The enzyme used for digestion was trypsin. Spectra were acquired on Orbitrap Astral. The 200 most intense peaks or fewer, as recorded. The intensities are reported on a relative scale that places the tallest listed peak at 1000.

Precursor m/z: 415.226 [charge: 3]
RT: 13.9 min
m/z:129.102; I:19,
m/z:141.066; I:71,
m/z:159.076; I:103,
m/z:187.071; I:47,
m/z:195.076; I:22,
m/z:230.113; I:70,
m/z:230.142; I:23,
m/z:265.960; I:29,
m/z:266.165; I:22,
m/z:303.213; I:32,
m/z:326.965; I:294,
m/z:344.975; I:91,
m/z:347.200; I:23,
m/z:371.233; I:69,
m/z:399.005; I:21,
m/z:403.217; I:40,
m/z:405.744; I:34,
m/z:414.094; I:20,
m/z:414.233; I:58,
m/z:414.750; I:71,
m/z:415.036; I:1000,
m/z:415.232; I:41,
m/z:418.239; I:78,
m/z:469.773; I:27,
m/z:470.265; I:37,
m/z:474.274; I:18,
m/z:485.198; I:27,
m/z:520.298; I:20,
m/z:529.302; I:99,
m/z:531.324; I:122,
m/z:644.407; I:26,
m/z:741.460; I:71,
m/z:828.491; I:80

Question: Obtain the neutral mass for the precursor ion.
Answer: Applying (m/z − 1.00728) × 3 yields 1242.656 Da.

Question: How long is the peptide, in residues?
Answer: It contains 11 residues.

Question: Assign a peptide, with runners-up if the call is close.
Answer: GETQSPLIDRK - 99%

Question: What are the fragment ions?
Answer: 303.213 y2, 418.239 y3, 531.324 y4, 266.165 y4(2+), 644.407 y5, 741.460 y6, 371.233 y6(2+), 828.491 y7, 529.302 y9(2+), 187.071 b2, 129.102 y1-18, 405.744 y7-18(2+), 469.773 y8-18(2+), 470.265 y8-17(2+), 520.298 y9-18(2+), 485.198 b5-18, 159.076 a2, 230.113 TQ internal

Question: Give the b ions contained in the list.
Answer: b2.

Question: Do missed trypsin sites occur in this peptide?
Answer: Yes, 1; the enzyme did not cut after R10.

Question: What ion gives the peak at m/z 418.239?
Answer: The peak at m/z 418.239 is assigned to y3, which represents the last 3 residues (DRK), charge 1+.